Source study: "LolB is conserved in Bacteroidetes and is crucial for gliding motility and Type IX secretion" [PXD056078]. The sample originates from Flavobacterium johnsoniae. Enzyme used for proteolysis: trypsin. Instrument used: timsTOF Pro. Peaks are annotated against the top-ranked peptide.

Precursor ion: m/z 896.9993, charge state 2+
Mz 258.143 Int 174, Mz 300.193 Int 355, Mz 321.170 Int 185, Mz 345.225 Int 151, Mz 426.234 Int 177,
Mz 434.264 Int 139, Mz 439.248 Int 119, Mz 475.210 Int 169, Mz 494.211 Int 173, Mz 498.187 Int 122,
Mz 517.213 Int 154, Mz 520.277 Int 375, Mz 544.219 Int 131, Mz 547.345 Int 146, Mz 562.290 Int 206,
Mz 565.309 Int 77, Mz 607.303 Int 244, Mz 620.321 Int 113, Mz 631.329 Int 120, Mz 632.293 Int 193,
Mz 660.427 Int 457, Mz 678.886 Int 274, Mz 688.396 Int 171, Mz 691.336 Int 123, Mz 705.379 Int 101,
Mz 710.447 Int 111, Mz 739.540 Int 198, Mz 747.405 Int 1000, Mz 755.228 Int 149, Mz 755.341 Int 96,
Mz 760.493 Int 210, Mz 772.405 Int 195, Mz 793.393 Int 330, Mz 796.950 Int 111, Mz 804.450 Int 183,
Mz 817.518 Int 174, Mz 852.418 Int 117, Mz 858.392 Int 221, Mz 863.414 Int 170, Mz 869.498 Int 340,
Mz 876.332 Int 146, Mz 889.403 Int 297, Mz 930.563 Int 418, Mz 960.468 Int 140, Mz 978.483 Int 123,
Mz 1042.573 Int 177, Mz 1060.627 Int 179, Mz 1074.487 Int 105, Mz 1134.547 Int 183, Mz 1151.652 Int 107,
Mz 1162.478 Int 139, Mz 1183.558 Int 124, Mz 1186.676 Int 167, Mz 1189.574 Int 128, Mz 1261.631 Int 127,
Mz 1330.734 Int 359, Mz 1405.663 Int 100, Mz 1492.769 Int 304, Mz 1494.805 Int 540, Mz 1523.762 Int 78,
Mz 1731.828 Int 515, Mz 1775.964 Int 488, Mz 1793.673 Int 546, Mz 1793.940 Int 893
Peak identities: 434.264 is y4; 547.345 is y5; 660.427 is y6; 930.563 is y9; 1186.676 is y12; 1330.734 is y14; 747.405 is y15++; 300.193 is b3; 520.277 is b5; 607.303 is b6; 863.414 is b9
Candidate: SVLYGSQGANGVILLSSK (0.90)
Elemental formula: C79H133N21O26 | Precursor error: +6.1 ppm | Intensity explained: 26% | Bond coverage: 8 of 17 | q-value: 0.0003 | Precursor neutral mass: 1791.984 Da | Peptide ends: one end was not made by the enzyme | Order not fixed by the main ion series: S1-L3, Q7-A9, N10-V12, L15-K18